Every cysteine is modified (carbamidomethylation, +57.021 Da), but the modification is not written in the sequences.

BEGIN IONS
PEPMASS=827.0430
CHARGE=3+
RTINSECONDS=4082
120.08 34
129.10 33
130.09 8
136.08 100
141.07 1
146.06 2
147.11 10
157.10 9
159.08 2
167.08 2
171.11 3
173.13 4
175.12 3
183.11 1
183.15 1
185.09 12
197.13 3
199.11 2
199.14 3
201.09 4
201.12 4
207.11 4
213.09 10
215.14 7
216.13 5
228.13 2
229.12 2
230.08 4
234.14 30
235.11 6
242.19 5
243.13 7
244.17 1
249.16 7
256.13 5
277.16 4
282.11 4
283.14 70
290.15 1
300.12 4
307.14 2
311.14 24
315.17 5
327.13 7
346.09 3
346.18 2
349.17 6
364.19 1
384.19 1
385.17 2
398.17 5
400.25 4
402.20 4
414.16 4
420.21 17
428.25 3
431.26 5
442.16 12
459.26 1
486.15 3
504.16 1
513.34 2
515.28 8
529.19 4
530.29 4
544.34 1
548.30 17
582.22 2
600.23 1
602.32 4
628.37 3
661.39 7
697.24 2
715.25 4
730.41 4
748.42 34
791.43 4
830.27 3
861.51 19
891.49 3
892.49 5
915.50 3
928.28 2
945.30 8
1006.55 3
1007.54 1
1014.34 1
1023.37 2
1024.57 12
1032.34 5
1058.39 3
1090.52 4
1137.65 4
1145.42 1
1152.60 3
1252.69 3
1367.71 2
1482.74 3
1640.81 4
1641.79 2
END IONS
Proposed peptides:
1) YFSPDNDGTDDDLYISLKADSK [0.99]
Modifications: none | Calculated monoisotopic mass: 2478.1074 Da | Error: -0.1 ppm | Explained intensity: 81% | Backbone bonds with an ion: 16 of 21 | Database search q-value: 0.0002 | Precursor neutral mass: 2478.107 Da
Marked peaks: 120.08: Imm-F | 129.10: y1-H2O | 130.09: y1-NH3 | 136.08: Imm-Y | 141.07: int(GT-H2O) | 147.11: y1 | 157.10: int(SP-CO) | 159.08: int(GT) | 167.08: int(SP-H2O) | 173.13: int(IS-CO) | 183.11: int(IS-H2O) | 185.09: int(SP) | 201.12: int(IS) | 207.11: int(FS-CO) | 213.09: int(PD) | 216.13: y2-H2O | 229.12: int(DL) | 230.08: int(DN) | 234.14: y2 | 235.11: int(FS) | 242.19: int(LK) | 249.16: int(LY-CO) | 277.16: int(LY) | 282.11: int(SPD-H2O) | 283.14: a2 | 300.12: int(SPD) | 311.14: b2 | 315.17: int(KAD) | 327.13: int(PDN) | 346.09: int(DDD) | 346.18: int(YIS-H2O) | 349.17: y3 | 364.19: int(YIS) | 398.17: b3 | 400.25: int(SLKA) | 402.20: y4-H2O | 414.16: int(SPDN) | 420.21: y4 | 428.25: int(LKAD) | 431.26: y8^2+ | 442.16: int(PDND) | 530.29: y5-H2O | 548.30: y5 | 600.23: int(PDNDGT) | 661.39: y6 | 730.41: y7-H2O | 748.42: y7 | 861.51: y8 | 1006.55: y9-H2O | 1007.54: y9-NH3 | 1024.57: y9 | 1137.65: y10 | 1252.69: y11 | 1367.71: y12 | 1482.74: y13 | 1640.81: y15

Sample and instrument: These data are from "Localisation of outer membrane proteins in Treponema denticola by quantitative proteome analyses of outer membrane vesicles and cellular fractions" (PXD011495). In terms of species, the sample is from Treponema denticola ATCC 35405. The sample: strain: ATCC 35405. Proteolysis: trypsin. MS/MS acquired on Q Exactive.